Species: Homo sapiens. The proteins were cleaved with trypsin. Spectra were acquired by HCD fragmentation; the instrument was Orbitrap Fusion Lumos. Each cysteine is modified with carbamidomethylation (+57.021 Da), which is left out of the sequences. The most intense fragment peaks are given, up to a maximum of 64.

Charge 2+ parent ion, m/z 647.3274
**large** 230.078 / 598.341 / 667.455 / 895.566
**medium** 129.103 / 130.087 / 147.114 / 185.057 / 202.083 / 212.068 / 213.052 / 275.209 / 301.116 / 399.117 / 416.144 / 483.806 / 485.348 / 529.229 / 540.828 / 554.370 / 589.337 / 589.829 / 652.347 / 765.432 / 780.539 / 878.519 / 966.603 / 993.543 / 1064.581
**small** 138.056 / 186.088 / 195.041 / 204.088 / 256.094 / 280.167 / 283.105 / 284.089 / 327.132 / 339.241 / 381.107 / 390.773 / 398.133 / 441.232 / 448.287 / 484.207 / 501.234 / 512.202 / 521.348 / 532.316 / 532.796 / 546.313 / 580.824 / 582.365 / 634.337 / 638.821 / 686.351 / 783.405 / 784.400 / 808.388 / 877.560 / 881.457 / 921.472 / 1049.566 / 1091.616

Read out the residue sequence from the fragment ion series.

The neutral mass of the precursor (m/z 647.3274, 2+) is 1292.640 Da.

y fragments, read from the C-terminus, starting with one water and one proton (19.018):
y1 147.114: +128.096 = K
y2 275.209: +128.095 = K
y4 485.348: +210.139 = a gap that may be L/I + P (this step gives no order)
y5 652.347: +166.999 = S(+79.97)
y6 765.432: +113.085 = L/I
y7 878.519: +113.087 = L/I
y8 993.543: +115.024 = D
y9 1064.581: +71.038 = A
Last y -> MH+ (whole peptide): 229.07 = a gap that may be D + N (this step gives no order)

In the b series, reading runs from the N-terminus and begins at a proton (1.007):
b2 230.078: +229.071 = a gap that may be D + N (this step gives no order)
b3 301.116: +71.038 = A
b4 416.144: +115.028 = D
b5 529.229: +113.085 = L/I

Reading, N- to C-terminus: <gap 229.071>ADLLS(ph)<gap 210.139>KK (unresolved stretches are given as masses). Any L could be I.

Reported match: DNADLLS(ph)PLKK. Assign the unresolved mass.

229.071: DN, 229.070 by calculation
210.139: PL, 210.137 by calculation
The peptide's calculated mass is 1292.638 Da.

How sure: 99%
Assigned peaks:
147.114 → y1
275.209 → y2
485.348 → y4
652.347 → y5
765.432 → y6
878.519 → y7
993.543 → y8
1064.581 → y9
532.796 → y9 2+
230.078 → b2
301.116 → b3
416.144 → b4
529.229 → b5
129.103 → y1-H2O
130.087 → y1-NH3
554.370 → y5-H3PO4
634.337 → y5-H2O
667.455 → y6-H3PO4
780.539 → y7-H3PO4
390.773 → y7-H3PO4 2+
895.566 → y8-H3PO4
448.287 → y8-H3PO4 2+
966.603 → y9-H3PO4
483.806 → y9-H3PO4 2+
540.828 → y10-H3PO4 2+
212.068 → b2-H2O
213.052 → b2-NH3
283.105 → b3-H2O
284.089 → b3-NH3
398.133 → b4-H2O
399.117 → b4-NH3
512.202 → b5-NH3
808.388 → b8-H3PO4
921.472 → b9-H3PO4
1049.566 → b10-H3PO4
202.083 → a2
501.234 → a5
598.341 → precursor-H3PO4 2+
638.821 → precursor-NH3 2+
186.088 → int. NA
339.241 → int. PLK